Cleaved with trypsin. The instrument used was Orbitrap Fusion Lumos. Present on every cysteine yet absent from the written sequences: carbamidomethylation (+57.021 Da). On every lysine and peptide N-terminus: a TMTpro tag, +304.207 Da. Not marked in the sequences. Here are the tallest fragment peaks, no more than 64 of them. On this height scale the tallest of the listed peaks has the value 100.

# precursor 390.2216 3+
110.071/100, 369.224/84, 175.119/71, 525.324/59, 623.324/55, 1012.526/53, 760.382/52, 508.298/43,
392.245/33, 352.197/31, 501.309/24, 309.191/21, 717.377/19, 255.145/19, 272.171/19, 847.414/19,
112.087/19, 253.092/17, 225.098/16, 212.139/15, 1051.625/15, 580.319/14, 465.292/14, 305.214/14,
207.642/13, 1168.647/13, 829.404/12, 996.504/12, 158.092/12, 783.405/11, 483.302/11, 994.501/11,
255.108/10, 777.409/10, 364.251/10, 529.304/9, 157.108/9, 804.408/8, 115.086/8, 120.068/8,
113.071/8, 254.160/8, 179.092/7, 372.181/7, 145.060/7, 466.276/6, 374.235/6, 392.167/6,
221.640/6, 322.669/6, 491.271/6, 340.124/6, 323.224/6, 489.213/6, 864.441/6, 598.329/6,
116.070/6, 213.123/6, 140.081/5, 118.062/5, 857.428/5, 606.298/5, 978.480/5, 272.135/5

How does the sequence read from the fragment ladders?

For precursor m/z 390.2216 and charge 3+: neutral mass 1167.643 Da.

Reading from the C-terminal end, the y series starts at water plus a proton (19.018):
y1 175.119: +156.101 = R
y2 272.171: +97.052 = P
y3 369.224: +97.053 = P
y4 525.324: +156.100 = R
y6 777.409: +252.085 = a gap, perhaps D + H
Mass difference, last y ion to MH+: 391.24 = S with the terminal +304.21

b series from the N-terminal end, starting value H+ (1.007):
b1 392.245: +391.238 = S with the terminal +304.21
b2 529.304: +137.059 = H

From b 529.304, y 525.324 and the neutral mass: 115.03 = D

Peptide: SHDRPPR | calculated mass: 1167.643 Da.

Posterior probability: 0.99
What each peak is: 175.119: y1+; 272.171: y2+; 369.224: y3+; 525.324: y4+; 777.409: y6+; 392.245: b1+; 529.304: b2+; 322.669: b3++; 157.108: y1-H2O+; 158.092: y1-NH3+; 254.160: y2-H2O+; 255.145: y2-NH3+; 352.197: y3-NH3+; 508.298: y4-NH3+; 623.324: y5-NH3+; 760.382: y6-NH3+; 783.405: b4-NH3+; 364.251: a1+; 501.309: a2+; 1168.647: prec+; 225.098: internal-HD-CO; 253.092: internal-HD; 272.135: internal-DR; 110.071: imm. H; 112.087: imm. R-NH3; 305.214: whole tag